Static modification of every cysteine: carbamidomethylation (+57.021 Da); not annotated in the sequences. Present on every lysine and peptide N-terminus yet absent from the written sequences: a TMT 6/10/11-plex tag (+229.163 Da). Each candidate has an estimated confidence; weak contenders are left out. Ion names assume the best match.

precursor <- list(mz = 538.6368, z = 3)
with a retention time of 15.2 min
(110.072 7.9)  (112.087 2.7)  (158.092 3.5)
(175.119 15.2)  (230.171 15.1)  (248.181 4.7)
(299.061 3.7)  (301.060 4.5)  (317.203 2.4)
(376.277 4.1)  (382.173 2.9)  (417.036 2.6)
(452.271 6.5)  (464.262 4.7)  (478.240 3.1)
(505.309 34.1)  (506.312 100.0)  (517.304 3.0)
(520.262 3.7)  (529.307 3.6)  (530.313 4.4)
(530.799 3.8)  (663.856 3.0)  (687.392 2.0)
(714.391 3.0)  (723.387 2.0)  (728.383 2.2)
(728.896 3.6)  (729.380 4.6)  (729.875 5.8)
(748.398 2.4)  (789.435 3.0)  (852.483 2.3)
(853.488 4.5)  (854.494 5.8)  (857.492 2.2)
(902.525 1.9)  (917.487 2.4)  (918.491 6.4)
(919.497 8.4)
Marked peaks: 112.087 is imm(R-NH3); 158.092 is y1-NH3; 175.119 is y1; 230.171 is tag ion; 464.262 is y8²⁺; 663.856 is b10²⁺; 687.392 is b4; 714.391 is y6; 852.483 is y7-H2O
Proposed sequence: ISQEGRPNQSLR, fairly high
Modified residues: only the fixed ones
Calculated mass: 1612.8848 Da
Matched intensity: 17%
Cleavages seen: 4 of 11
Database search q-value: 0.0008
Neutral mass: 1612.889 Da
Order taken from the database: I1-E4, G5-R6, P7-S10

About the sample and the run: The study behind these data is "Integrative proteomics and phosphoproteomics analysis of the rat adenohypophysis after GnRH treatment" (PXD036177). The sample derives from Rattus norvegicus. Sample details: material: adenohypophysis; multiplexed conditions: negative control and GnRH (gonadorelin) treated. enzyme=trypsin. The spectra come from Q Exactive HF, and fragmentation was by HCD.